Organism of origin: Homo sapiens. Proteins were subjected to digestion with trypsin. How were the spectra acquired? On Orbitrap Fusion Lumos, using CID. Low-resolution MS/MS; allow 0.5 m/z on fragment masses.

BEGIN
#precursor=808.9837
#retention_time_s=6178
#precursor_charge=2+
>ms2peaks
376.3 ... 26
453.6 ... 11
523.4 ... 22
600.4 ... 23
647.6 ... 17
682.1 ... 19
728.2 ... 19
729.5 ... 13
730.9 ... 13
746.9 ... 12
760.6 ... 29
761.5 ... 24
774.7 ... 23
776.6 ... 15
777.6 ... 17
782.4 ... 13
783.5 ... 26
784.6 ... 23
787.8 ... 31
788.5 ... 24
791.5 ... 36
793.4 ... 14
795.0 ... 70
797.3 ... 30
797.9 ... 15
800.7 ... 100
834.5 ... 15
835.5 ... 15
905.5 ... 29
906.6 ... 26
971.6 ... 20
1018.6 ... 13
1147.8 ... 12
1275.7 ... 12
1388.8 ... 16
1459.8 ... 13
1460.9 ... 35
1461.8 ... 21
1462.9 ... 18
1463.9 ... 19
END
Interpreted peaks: 376.3 -> y1+, 600.4 -> b3+, 647.6 -> y4+, 776.6 -> y5+
Proposed peptide: [+229.1629]-LQEQLEATVK[+229.1629]
Probability correct: 90%
Alternatives: [+229.1629]-LQEEIVNSVK[+229.1629] (confidence 5%)
Mods: a TMT 6/10/11-plex tag on the N-terminus and a TMT 6/10/11-plex tag on K10
Chemical formula: C66[13C]8H127N15[15N]2O22
Calculated monoisotopic mass: 1615.9551 Da
Precursor error: -1.4 ppm
Intensity explained: 9%
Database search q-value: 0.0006
Species: Homo sapiens
Stretches of unproven order: L1-E3, Q4-L5, A7-V9